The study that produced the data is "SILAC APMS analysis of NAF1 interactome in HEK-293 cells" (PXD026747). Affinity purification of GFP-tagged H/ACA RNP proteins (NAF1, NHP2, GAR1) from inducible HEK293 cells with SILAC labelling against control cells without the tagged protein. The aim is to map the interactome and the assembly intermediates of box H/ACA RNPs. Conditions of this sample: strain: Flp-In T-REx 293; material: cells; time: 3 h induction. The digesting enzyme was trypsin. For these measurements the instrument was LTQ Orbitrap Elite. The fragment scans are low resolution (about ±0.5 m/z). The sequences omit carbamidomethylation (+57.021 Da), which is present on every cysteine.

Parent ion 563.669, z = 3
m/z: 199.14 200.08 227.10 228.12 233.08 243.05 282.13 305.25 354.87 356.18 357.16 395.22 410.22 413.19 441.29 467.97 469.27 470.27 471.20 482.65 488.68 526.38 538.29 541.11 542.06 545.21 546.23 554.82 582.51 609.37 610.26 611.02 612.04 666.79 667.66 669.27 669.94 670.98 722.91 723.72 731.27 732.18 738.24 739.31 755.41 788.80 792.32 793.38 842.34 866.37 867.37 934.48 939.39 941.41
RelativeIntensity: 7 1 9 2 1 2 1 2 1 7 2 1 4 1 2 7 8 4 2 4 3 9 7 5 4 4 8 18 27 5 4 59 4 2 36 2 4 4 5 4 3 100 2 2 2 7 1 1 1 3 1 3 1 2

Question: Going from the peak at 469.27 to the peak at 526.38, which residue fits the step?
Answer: The residue mass of glycine (G) is 57.02, which matches the gap of 57.11.

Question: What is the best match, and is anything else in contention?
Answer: LLELGPK(+4.03)PEVAQQTR(+6.02)
Confidence: almost certain

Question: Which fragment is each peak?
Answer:
m/z 410.22: y(3)
m/z 538.29: y(4)
m/z 609.37: y(5)
m/z 305.25: y(5)²⁺
m/z 934.48: y(8)
m/z 467.97: y(8)²⁺
m/z 582.51: y(10)²⁺
m/z 611.02: y(11)²⁺
m/z 667.66: y(12)²⁺
m/z 732.18: y(13)²⁺
m/z 227.10: b(2)
m/z 356.18: b(3)
m/z 469.27: b(4)
m/z 526.38: b(5)
m/z 722.91: y(13)-H2O²⁺
m/z 199.14: a(2)
m/z 441.29: a(4)
m/z 357.16: b(3) M+1

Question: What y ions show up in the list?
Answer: y3, y4, y5, y8, y10, y11, y12 and y13.

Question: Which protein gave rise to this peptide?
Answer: Coatomer subunit alpha (COPA, P53621), residues 1128 to 1142.

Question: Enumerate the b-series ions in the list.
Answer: b2, b3, b4 and b5.

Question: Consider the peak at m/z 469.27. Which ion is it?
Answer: For m/z 469.27, the assignment is b(4): the first 4 residues (LLEL), charge 1+.